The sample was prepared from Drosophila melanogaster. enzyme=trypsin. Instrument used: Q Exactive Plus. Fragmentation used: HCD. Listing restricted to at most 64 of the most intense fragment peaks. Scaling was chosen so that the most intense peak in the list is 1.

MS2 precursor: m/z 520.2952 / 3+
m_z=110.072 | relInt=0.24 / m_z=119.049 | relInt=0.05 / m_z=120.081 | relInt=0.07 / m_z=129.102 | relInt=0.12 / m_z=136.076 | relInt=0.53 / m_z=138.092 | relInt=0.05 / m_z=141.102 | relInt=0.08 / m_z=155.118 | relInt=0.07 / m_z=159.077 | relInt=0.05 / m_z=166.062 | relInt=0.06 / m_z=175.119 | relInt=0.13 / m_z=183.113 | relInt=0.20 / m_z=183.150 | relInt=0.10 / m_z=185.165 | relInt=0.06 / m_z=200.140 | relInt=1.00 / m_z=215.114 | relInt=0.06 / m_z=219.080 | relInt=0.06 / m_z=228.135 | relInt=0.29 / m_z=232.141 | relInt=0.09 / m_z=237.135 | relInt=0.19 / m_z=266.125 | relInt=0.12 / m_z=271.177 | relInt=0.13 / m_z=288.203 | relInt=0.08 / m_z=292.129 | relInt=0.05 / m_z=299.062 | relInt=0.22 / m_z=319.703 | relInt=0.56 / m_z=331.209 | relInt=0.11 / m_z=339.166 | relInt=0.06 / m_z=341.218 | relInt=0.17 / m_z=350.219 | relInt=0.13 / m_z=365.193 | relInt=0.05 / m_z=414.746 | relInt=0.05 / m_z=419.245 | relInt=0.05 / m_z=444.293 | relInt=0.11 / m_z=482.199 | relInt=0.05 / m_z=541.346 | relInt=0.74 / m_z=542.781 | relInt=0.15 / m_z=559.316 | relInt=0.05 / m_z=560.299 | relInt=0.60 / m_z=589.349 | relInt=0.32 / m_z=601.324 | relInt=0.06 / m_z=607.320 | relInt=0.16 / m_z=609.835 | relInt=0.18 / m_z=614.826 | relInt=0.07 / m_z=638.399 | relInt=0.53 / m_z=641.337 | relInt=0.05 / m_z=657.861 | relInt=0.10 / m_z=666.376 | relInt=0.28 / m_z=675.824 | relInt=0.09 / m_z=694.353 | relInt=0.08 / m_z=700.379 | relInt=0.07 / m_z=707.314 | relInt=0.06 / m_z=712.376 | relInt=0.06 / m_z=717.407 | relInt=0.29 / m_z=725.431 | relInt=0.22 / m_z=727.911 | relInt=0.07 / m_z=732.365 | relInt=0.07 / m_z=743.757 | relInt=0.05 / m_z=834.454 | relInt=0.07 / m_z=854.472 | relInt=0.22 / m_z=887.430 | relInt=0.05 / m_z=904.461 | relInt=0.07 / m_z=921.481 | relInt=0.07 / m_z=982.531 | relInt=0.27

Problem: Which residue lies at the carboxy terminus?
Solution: Residue: arginine (R).

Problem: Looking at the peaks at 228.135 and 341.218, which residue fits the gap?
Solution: A residue mass of 113.084, that of leucine or isoleucine (L/I), matches the observed gap of 113.083.

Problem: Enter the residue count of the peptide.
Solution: Residues: 14.

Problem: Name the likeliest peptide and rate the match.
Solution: NLLVHQESPPLVGR, 0.99

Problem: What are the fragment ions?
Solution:
- a2, 200.140
- y5, 541.346
- y10++, 560.299
- y6++, 319.703
- y6, 638.399
- b2, 228.135
- y12++, 666.376
- y9, 982.531
- immonium H, 110.072
- y7, 725.431
- y8, 854.472
- internal-VH, 237.135
- y11++, 609.835
- b3, 341.218
- internal-LVH, 350.219
- y1, 175.119
- y5++, 271.177
- internal-HQ, 266.125
- y3, 331.209
- y4, 444.293
- y12-NH3++, 657.861
- y2, 232.141
- b8-NH3, 904.461
- b7, 834.454
- b8, 921.481
- y2-NH3, 215.114
- y11-NH3++, 601.324
- internal-VHQ, 365.193
- internal-HQES, 482.199

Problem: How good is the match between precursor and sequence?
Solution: Against the calculated m/z of 520.2949, the error is +0.7 ppm.

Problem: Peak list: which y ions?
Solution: y1, y2, y3, y4, y5, y6, y7, y8, y9, y10, y11 and y12.

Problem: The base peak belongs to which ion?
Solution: The peak at m/z 200.140 is the ion a2, which here means the first 2 residues (NL), charge 1+, minus CO.

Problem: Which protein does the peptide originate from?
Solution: Importin-9 (Ipo9, Q9VGP4), residues 473 to 486.